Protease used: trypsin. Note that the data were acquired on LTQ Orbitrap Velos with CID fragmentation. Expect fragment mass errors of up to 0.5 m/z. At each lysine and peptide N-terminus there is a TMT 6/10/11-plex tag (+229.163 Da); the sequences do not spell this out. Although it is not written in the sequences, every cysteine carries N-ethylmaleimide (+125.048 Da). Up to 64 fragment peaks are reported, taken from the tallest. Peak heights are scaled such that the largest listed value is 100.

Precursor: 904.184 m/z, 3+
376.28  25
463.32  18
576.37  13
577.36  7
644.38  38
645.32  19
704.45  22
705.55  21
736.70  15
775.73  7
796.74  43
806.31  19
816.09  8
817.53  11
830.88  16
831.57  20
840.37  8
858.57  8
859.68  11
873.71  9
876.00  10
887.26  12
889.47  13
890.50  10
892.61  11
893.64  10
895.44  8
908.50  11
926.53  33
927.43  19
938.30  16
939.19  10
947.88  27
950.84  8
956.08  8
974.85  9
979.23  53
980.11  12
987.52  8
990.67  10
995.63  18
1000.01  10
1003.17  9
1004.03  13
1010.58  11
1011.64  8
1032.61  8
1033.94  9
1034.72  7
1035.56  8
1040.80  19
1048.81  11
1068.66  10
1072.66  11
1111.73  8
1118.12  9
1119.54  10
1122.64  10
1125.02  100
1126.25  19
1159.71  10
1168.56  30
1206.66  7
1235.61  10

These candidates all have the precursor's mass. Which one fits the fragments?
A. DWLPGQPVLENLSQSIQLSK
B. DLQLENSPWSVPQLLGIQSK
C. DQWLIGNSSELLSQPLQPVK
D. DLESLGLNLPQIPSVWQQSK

A
Match counts for b and y ions: 13 for A, 5 for B, 2 for C and 2 for D.

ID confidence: 99%
What each peak is:
ion	m/z
y1+	376.28
y2+	463.32
y3+	576.37
b3+	644.38
b3+ 13C	645.32
y4+	704.45
b12++	796.74
y5+	817.53
b6-H2O+	908.50
b6+	926.53
b6+ 13C	927.43
b16++	1004.03
y7+	1032.61
y8+	1119.54
b8+	1122.64
b18++	1125.02
b9+	1235.61